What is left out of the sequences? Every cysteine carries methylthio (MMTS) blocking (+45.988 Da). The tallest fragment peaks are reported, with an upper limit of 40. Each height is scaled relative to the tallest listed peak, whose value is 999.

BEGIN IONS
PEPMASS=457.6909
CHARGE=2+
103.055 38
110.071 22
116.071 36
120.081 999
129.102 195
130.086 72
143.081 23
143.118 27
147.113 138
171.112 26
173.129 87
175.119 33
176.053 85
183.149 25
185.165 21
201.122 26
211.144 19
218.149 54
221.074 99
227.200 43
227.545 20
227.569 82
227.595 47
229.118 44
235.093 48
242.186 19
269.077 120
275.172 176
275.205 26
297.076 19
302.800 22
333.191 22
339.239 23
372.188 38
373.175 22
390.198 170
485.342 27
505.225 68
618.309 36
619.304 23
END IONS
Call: FCLDN(deam)GAK - near certain, 99%
Modified residues: deamidation on N5
Molecular formula: C38H59N9O13S2
Matched intensity: 70%
Bond coverage: 6 of 7
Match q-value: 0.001
From protein: Phosphoglycerate kinase 1 (PGK1, P00558)
Protein positions: 49-56
Taxon: Homo sapiens
Residues the ladder does not order: F1-C2
Fragment ions: Imm-F 120.081; y1-H2O 129.102; y3 275.172; y4 390.198; y1 147.113; a2 269.077; y1-NH3 130.086; y5 505.225; y2 218.149; internal-LD 229.118; y4-H2O 372.188; y6 618.309; y2-NH3 201.122; y4-NH3 373.175; b2 297.076

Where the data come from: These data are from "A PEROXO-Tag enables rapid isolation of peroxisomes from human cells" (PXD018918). Species sampled: Homo sapiens. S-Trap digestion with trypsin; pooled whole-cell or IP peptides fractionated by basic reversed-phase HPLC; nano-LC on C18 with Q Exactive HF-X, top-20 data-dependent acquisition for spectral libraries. Sample details: strain: HEK293T; material: whole-cell lysate; extract: none (whole-cell digest); pool: Control-PEROXO and HA-PEROXO cells combined, high pH fractionated. Digested with trypsin. Recorded on Q Exactive HF-X.